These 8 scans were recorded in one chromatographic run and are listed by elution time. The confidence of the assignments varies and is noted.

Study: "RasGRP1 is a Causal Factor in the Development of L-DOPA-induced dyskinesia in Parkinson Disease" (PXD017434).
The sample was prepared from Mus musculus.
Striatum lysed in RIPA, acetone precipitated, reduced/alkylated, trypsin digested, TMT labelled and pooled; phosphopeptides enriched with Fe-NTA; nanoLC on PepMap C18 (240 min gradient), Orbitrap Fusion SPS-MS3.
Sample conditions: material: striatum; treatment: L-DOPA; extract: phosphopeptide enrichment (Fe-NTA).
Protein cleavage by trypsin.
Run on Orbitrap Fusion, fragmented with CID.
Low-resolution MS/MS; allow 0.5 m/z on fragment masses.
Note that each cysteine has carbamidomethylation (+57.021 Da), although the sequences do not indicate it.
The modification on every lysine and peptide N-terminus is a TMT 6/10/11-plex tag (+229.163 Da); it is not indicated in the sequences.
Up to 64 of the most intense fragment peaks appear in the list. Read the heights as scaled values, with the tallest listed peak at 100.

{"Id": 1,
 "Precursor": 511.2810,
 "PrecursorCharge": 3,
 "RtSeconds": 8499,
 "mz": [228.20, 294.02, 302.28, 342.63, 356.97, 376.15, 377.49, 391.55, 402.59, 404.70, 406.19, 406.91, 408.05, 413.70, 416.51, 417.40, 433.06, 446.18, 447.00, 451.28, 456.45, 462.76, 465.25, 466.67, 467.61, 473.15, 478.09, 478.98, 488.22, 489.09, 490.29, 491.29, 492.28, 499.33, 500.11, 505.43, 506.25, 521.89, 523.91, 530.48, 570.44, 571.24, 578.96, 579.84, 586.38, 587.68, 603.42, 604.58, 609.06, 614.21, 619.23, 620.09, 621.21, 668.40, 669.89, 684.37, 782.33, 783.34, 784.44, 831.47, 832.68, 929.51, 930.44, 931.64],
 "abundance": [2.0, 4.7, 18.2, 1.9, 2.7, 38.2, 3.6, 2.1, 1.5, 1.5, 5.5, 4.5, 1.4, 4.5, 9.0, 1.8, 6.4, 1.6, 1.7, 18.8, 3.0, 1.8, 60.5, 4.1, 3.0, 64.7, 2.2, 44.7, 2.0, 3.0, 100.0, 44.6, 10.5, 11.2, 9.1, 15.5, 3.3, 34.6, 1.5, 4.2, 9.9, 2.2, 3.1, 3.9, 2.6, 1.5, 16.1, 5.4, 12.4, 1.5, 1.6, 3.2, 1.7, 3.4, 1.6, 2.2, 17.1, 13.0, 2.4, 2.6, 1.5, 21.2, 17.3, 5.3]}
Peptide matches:
* ASS[+79.9663]LNFLNK	moderate, 75%
* AS[+79.9663]SLNFLNK	very low, 25%
Too few site-determining ions to place the modification firmly.
Annotated peaks for the leading candidate:
302.28 → y3++
376.15 → y1+
416.51 → b6-H3PO4++
465.25 → b6++
478.98 → prec-H3PO4+++
490.29 → y2+
491.29 → y2+ 13C
505.43 → prec-H2O+++
521.89 → b7++
578.96 → b8++
586.38 → y3-NH3+
603.42 → y3+
604.58 → y3+ 13C
668.40 → b4+
684.37 → b5-H3PO4+
782.33 → b5+
831.47 → b6-H3PO4+
929.51 → b6+

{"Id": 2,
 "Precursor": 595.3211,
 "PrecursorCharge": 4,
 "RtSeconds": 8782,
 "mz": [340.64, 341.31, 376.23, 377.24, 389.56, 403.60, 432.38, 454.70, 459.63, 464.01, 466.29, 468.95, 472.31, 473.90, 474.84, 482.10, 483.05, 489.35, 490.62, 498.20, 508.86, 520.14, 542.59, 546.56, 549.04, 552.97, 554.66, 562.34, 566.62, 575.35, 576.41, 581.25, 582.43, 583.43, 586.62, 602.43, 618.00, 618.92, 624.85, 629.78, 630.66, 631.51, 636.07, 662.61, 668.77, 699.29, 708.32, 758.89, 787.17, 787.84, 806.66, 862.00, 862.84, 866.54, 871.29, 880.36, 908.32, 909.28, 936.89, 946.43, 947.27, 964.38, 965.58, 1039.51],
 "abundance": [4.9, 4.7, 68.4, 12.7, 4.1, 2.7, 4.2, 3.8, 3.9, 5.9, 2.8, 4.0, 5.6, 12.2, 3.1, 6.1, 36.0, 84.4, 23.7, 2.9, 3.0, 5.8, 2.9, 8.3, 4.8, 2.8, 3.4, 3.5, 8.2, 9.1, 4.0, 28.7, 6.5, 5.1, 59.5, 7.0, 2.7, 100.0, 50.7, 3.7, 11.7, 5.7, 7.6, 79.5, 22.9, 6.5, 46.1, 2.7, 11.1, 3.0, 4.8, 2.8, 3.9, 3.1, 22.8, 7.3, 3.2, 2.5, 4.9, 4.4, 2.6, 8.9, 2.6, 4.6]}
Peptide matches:
* QAS[+79.9663]PLGTPTPEADTTLLK	high, 90%
Mods: phosphorylation on S3
Error: +0.2 ppm
Annotated peaks:
376.23 → y1+
377.24 → y1+ 13C
489.35 → y2+
498.20 → b3-H3PO4+
581.25 → b10-H3PO4++
602.43 → y3+
630.66 → b10++
708.32 → y11++ or b5-H3PO4+
787.17 → y13++
866.54 → b7-H3PO4+
946.43 → b7-H2O+
947.27 → b7-H2O+ 13C
964.38 → b7+

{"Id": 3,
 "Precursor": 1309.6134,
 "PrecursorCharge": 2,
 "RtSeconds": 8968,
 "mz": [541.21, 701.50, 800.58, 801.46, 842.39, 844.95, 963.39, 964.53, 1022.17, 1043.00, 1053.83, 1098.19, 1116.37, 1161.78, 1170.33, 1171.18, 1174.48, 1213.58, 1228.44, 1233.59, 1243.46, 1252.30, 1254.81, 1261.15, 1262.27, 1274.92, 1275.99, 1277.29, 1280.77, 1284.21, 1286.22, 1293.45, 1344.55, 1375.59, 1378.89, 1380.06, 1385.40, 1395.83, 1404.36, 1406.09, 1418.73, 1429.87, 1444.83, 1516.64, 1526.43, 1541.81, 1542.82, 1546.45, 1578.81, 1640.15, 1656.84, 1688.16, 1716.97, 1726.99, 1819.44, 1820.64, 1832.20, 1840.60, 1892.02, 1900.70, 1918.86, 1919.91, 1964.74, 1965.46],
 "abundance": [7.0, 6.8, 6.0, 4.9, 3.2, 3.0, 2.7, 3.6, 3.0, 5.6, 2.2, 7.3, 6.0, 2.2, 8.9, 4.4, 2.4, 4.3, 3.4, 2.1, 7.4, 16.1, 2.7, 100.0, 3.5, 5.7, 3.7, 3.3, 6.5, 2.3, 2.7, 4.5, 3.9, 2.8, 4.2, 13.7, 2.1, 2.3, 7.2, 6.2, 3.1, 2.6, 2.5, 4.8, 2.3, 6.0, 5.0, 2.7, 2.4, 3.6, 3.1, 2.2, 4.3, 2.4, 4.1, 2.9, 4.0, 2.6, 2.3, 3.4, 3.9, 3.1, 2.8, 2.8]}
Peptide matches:
* QNS[+79.9663]ATESADSIEIYVPEAQTR	moderate, 70%
* QNSAT[+79.9663]ESADSIEIYVPEAQTR	very low, 10%
* QNSATES[+79.9663]ADSIEIYVPEAQTR	very low, 10%
Too few site-determining ions to place the modification firmly.
Annotated peaks for the leading candidate:
701.50 → y6+
800.58 → y7+
1213.58 → b9+
1395.83 → b11-H2O+
1444.83 → b12-H3PO4+
1542.82 → b12+
1892.02 → y17-NH3+

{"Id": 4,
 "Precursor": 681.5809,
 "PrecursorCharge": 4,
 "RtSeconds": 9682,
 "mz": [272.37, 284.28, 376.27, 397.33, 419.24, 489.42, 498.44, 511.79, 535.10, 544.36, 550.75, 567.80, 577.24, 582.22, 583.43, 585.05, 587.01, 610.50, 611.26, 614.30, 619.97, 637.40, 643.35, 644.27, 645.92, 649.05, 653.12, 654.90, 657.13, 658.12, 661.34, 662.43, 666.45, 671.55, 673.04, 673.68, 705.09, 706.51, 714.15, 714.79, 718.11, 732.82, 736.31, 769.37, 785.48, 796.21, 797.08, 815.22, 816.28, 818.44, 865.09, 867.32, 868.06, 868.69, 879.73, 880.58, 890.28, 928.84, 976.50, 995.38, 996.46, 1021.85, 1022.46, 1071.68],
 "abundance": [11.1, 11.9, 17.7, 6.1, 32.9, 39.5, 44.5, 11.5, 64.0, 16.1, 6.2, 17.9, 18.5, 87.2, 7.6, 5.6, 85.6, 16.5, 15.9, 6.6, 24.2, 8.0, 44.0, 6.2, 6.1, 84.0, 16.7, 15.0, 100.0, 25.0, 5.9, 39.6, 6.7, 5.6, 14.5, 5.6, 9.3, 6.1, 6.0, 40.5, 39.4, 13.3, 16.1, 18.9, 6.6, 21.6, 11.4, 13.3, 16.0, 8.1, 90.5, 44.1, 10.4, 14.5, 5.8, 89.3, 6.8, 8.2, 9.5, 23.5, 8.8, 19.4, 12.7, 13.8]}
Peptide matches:
* LDDGHLNNSLGS[+79.9663]PVQADVYFPR	high, 90%
* LDDGHLNNS[+79.9663]LGSPVQADVYFPR	very low, 10%
Too few site-determining ions to place the modification firmly.
Mods: phosphorylation on S12
Error: -0.4 ppm
Annotated peaks for the leading candidate:
419.24 → y3+
582.22 → y4+
654.90 → b10++
657.13 → prec-H3PO4++++
718.11 → b12-H3PO4++ or y19+++
796.21 → y6+
797.08 → y6+ 13C
815.22 → b13++
816.28 → y15-H3PO4++ or b14-H3PO4++
865.09 → b14++
867.32 → y7+
879.73 → b15-H3PO4++
928.84 → b15++
976.50 → b7-H2O+
995.38 → y8+
996.46 → y8+ 13C
1021.85 → b17++
1071.68 → b18++

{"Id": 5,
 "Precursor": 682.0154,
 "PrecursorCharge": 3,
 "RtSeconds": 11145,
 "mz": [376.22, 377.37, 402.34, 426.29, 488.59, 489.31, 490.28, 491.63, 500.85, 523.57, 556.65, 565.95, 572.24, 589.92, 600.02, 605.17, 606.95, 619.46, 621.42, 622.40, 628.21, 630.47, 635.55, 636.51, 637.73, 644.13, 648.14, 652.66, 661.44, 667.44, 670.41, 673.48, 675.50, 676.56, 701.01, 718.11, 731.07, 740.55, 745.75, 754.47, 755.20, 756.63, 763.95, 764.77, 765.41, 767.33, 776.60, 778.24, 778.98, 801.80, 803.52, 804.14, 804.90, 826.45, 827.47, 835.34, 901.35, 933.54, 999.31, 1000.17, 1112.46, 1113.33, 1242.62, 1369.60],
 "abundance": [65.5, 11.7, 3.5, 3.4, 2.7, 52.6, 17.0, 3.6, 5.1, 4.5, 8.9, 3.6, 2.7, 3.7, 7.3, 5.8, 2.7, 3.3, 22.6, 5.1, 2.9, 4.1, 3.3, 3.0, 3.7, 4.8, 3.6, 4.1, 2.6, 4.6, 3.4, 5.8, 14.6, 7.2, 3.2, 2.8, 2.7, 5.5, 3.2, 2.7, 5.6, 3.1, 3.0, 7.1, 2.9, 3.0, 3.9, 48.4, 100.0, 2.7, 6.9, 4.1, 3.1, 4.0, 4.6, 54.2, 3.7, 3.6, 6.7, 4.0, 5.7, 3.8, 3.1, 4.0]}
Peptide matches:
* TNS[+79.9663]MQQLEQWIK	high, 85%
* T[+79.9663]NSMQQLEQWIK	very low, 15%
Too few site-determining ions to place the modification firmly.
Mods: phosphorylation on S3
Error: -1.1 ppm
Annotated peaks for the leading candidate:
376.22 → y1+
377.37 → y1+ 13C
489.31 → y2+
490.28 → y2+ 13C
556.65 → b7++
572.24 → b8-H3PO4++
621.42 → b8++
675.50 → y3+
676.56 → y3+ 13C
778.24 → b10++
803.52 → y4+
835.34 → b11++
901.35 → b6-H3PO4+
999.31 → b6+
1000.17 → b6+ 13C
1112.46 → b7+
1113.33 → b7+ 13C
1369.60 → b9+

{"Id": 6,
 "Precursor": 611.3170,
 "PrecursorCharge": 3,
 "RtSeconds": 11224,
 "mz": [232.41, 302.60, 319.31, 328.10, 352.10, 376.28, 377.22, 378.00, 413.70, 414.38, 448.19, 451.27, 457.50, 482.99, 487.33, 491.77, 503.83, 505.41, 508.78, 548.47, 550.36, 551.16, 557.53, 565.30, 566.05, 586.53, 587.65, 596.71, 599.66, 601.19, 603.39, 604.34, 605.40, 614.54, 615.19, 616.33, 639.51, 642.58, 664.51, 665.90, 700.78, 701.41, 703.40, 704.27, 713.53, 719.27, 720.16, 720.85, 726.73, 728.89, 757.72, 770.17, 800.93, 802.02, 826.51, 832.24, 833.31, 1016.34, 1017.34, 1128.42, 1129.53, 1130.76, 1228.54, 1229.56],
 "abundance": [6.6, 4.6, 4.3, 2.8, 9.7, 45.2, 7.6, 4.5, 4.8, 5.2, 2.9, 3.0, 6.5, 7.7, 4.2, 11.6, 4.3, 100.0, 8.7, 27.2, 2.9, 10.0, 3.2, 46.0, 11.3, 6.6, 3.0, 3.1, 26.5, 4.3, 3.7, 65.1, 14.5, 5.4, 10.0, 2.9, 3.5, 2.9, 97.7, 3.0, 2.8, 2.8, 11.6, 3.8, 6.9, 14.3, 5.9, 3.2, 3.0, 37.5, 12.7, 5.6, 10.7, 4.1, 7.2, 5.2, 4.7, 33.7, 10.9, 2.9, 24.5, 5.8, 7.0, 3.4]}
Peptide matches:
* S[+79.9663]IEMMDIVVEK	very high, 99%
Mods: phosphorylation on S1
Error: +0.7 ppm
Annotated peaks:
352.10 → y4++
376.28 → y1+
377.22 → y1+ 13C
451.27 → b5++
487.33 → y2-H2O+
505.41 → y2+
508.78 → b6++
565.30 → b7++
604.34 → y3+
605.40 → y3+ 13C
615.19 → b8++ or b9-H3PO4++
664.51 → b9++
703.40 → y4+
704.27 → y4+ 13C
728.89 → b10++
770.17 → b4+
1016.34 → b6+
1017.34 → b6+ 13C
1129.53 → b7+
1228.54 → b8+

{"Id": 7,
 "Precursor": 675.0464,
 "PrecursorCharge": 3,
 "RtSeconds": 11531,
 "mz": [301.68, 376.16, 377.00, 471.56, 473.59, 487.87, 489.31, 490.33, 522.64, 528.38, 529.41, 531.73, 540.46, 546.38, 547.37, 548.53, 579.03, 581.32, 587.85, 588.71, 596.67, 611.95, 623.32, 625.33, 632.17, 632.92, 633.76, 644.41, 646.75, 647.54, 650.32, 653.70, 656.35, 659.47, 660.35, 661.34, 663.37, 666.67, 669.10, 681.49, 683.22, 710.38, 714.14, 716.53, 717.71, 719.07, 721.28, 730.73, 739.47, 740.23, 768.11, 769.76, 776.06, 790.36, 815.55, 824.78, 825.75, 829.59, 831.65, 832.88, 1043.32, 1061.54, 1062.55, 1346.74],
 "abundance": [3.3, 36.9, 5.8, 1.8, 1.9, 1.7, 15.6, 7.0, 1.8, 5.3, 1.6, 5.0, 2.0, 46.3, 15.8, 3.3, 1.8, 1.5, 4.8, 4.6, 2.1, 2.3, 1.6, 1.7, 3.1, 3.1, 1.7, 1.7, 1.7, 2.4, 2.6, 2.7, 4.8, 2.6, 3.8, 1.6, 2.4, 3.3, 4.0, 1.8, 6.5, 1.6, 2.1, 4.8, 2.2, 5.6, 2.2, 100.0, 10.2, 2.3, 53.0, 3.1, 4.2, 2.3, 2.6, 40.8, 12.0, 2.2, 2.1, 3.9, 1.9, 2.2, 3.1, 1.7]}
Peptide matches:
* NLAS[+79.9663]PEGTLATLGLK	moderate, 80%
* NLASPEGT[+79.9663]LATLGLK	very low, 10%
Too few site-determining ions to place the modification firmly.
Annotated peaks for the leading candidate:
376.16 → y1+
377.00 → y1+ 13C
489.31 → y2+
490.33 → y2+ 13C
540.46 → b8++
546.38 → y3+
547.37 → y3+ 13C
587.85 → b9-H2O++
659.47 → y4+
719.07 → b13-H3PO4++
730.73 → b12-H2O++
739.47 → b12++ or y12-H2O++
768.11 → b13++
815.55 → b14-H2O++
824.78 → b14++
1061.54 → b8-H2O+

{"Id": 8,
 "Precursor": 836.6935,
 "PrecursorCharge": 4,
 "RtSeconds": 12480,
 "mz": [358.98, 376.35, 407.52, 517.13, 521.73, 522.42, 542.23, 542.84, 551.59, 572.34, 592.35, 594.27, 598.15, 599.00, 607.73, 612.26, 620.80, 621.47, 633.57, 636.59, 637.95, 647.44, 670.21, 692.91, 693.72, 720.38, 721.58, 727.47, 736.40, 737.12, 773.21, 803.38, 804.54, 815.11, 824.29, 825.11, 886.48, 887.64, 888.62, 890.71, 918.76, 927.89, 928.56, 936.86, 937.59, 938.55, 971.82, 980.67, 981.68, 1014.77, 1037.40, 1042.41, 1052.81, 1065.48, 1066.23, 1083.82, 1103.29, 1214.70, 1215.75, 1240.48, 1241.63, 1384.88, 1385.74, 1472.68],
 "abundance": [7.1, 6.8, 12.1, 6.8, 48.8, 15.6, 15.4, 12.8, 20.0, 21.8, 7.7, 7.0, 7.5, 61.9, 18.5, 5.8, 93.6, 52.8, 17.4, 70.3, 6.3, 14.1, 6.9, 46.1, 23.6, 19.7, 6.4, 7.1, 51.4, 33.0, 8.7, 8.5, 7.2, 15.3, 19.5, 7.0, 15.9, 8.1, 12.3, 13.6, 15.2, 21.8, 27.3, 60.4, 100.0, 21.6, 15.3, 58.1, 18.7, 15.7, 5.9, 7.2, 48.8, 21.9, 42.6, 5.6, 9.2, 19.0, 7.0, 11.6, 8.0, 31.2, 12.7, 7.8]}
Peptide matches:
* ETEALLQSIGISPEPPLVPTPMS[+79.9663]PSSK	moderate, 65%
* ETEALLQSIGISPEPPLVPTPMSPSS[+79.9663]K	very low, 20%
* ETEALLQSIGISPEPPLVPTPMSPS[+79.9663]SK	very low, 10%
Too few site-determining ions to place the modification firmly.
Annotated peaks for the leading candidate:
376.35 → y1+
521.73 → y7++
551.59 → b8++
620.80 → y9++
636.59 → b10++
647.44 → y4+
670.21 → y10++
692.91 → b11++
736.40 → b12++
773.21 → b5+
815.11 → y13-H2O++
824.29 → y13++
886.48 → b6+
887.64 → b6+ 13C
888.62 → y14++
936.86 → y15++
980.67 → y16++
1014.77 → b7+
1037.40 → y17++
1042.41 → y7+
1052.81 → b18++
1065.48 → y18++
1214.70 → b9+
1215.75 → b9+ 13C
1240.48 → y9+
1384.88 → b11+
1385.74 → b11+ 13C